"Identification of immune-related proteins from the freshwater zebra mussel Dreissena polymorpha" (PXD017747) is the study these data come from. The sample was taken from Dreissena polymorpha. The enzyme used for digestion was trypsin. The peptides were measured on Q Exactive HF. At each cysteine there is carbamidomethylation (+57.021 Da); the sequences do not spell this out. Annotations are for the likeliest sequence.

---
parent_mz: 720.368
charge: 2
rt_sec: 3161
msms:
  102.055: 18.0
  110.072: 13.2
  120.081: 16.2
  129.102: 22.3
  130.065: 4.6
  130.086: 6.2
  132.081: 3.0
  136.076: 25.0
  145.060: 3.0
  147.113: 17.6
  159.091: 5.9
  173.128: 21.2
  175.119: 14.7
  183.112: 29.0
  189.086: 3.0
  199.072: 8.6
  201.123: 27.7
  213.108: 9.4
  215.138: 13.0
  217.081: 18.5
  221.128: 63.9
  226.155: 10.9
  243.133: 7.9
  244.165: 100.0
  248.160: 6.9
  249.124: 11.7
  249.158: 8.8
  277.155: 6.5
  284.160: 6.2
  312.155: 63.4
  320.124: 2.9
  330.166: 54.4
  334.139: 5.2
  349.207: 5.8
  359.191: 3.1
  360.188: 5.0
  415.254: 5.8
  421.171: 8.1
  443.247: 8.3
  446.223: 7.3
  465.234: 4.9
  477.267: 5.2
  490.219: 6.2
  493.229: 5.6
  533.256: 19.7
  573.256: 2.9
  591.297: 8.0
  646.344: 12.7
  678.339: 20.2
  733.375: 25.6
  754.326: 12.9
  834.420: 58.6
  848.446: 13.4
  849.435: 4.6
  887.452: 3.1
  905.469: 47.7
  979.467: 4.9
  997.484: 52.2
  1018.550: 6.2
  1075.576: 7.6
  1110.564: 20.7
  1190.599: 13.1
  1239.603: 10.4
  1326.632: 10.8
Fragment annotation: y1 = 147.11 | y2 = 244.17 | y3 = 359.19 | y4 = 446.22 | y5 = 533.26 | y6 = 646.34 | y7 = 733.38 | y8 = 834.42 | y9 = 997.48 | y10 = 1110.56 | y11 = 1239.60 | y12 = 1326.63 | b2 = 201.12 | b3 = 330.17 | b4 = 443.25 | y1-H2O = 129.10 | y1-NH3 = 130.09 | y2-H2O = 226.16 | y9-H2O = 979.47 | b2-H2O = 183.11 | b3-H2O = 312.16 | a2 = 173.13 | a4 = 415.25 | TS internal = 189.09 | SE-H2O internal = 199.07 | EL-CO internal = 215.14 | SE internal = 217.08 | EL internal = 243.13 | LY-CO internal = 249.16 | LY internal = 277.16 | LYTS internal = 465.23 | SELY internal = 493.23 | imm E = 102.06 | imm Y = 136.08
First choice: ISELYTSLSSDPK - 99%
Chemical formula: C63H102N14O24; Monoisotopic mass: 1438.7191 Da; Intensity explained: 68%; Bonds covered: 12 of 12; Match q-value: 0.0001; Protein match: Uncharacterized protein (DPMN_012308, A0A9D4N5A3); Neutral mass: 1438.721 Da; Stretches of unproven order: none
Probable second peptide in the scan: TFDGIGGLSGGGATTK/2 at m/z 719.86, with y2 = 248.16 | b2 = 249.12 | y3 = 349.21 | b4 = 421.17 | y5 = 477.27 | y8 = 678.34 | y10 = 848.45 | y11 = 905.47 | y12 = 1018.55 | y13 = 1075.58 | y14 = 1190.60